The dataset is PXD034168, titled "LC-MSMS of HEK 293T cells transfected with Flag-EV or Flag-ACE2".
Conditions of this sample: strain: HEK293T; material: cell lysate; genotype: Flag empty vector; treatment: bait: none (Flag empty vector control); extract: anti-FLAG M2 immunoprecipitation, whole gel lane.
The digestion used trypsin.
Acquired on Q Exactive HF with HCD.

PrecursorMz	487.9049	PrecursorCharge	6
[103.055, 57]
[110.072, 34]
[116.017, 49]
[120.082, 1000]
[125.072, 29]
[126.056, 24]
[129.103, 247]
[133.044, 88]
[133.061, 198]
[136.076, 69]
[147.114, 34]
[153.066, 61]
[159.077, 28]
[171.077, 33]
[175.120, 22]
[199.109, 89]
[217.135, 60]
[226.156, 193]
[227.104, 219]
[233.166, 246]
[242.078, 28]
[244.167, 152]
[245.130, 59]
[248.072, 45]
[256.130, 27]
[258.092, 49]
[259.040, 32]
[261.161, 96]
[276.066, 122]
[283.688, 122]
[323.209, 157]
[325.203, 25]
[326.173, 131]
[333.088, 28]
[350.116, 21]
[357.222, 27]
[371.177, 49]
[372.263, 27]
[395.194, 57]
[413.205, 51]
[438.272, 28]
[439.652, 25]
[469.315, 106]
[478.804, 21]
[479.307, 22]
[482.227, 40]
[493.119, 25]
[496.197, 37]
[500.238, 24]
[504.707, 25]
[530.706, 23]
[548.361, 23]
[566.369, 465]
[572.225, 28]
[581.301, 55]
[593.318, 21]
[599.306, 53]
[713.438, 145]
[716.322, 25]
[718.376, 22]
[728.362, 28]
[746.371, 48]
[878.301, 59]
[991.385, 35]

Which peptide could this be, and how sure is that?
DC[Carbamidomethyl]GC[Carbamidomethyl]KPC[Carbamidomethyl]IC[Carbamidomethyl]TVPEVSSVFIFPPKPK (almost certain)

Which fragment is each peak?
147.11 (y(1)) | 244.17 (y(2)) | 372.26 (y(3)) | 469.32 (y(4)) | 566.37 (y(5)) | 283.69 (y(5)++) | 713.44 (y(6)) | 357.22 (y(6)++) | 325.20 (y(8)+++) | 276.07 (b(2)) | 333.09 (b(3)) | 493.12 (b(4)) | 878.30 (b(7)) | 439.65 (b(7)++) | 991.39 (b(8)) | 496.20 (b(8)++) | 129.10 (y(1)-H2O) | 226.16 (y(2)-H2O) | 248.07 (a(2)) | 199.11 (PE-CO internal) | 217.14 (FP-CO internal) | 227.10 (PE internal) | 233.17 (FI-CO internal) | 245.13 (FP internal) | 258.09 (PC[Carbamidomethyl] internal) | 261.16 (FI internal) | 323.21 (PPK internal) | 326.17 (VPE internal) | 371.18 (PC[Carbamidomethyl]I internal) | 413.21 (PEVS internal) | 500.24 (PEVSS internal) | 599.31 (PEVSSV internal) | 120.08 (immonium F) | 133.04 (immonium C(cam))

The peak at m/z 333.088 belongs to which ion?
The annotation at m/z 333.088 is b(3), which stands for the first 3 residues (DCG), charge 1+.

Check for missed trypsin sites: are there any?
None present.

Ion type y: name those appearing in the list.
y1, y2, y3, y4, y5, y6 and y8.